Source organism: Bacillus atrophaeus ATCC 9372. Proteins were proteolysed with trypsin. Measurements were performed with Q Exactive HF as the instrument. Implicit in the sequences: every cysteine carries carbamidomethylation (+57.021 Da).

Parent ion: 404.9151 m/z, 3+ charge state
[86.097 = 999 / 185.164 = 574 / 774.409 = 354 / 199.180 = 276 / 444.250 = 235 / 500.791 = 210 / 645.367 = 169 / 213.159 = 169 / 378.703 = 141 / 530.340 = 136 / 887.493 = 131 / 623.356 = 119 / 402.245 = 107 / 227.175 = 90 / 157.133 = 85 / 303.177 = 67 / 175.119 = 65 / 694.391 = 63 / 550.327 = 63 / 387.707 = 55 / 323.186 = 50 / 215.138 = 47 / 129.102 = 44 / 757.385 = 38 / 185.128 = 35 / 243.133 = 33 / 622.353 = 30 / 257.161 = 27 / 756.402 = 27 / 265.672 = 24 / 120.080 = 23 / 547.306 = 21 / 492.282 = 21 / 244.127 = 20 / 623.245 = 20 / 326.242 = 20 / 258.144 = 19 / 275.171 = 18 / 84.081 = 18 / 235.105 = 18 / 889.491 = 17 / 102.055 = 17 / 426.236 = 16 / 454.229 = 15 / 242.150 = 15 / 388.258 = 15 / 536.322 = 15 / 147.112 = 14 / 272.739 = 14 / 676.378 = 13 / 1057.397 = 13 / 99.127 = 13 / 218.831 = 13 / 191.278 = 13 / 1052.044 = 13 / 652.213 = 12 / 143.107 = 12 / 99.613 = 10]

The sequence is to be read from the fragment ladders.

Precursor m/z = 404.9151, charge = 3+, neutral mass = 1211.723 Da.

y series, C-terminal end first, starting from the mass of water plus a proton (19.018):
y1 175.119: +156.101 = R
y2 303.177: +128.058 = Q
y3 402.245: +99.068 = V
y4 530.340: +128.095 = K
y5 645.367: +115.027 = D
y6 774.409: +129.042 = E
y7 887.493: +113.084 = L/I
From the last y ion up to MH+: 325.24 = a gap, not read here

b ions in order from the N-terminus, measured from a proton (1.007):
b2 213.159: +212.152 = a gap that could be L/I + V
b3 326.242: +113.083 = L/I

That gives {212.152}LLEDKVQR; these steps do not settle the rest. Each L may be isoleucine.

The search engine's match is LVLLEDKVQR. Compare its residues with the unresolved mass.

LV weighs 212.152, for the gap of 212.152.
Its calculated mass is 1211.724 Da, and the precursor gives 1211.723.

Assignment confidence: 0.99
Annotated peaks:
mz,ion
86.10,imm. L/I
185.16,a2
774.41,y6
199.18,int LL-CO
444.25,y7++
500.79,y8++
645.37,y5
213.16,b2
378.70,y6-H2O++
530.34,y4
887.49,y7
402.25,y3
227.18,int LL
303.18,y2
175.12,y1
550.33,y9++
387.71,y6++
323.19,y5++
215.14,int LE-CO
757.39,y6-NH3
243.13,int LE
257.16,y4-NH3++
756.40,y6-H2O
265.67,y4++
492.28,y8-NH3++
244.13,int DK
326.24,b3
84.08,imm. K-NH3
102.06,imm. E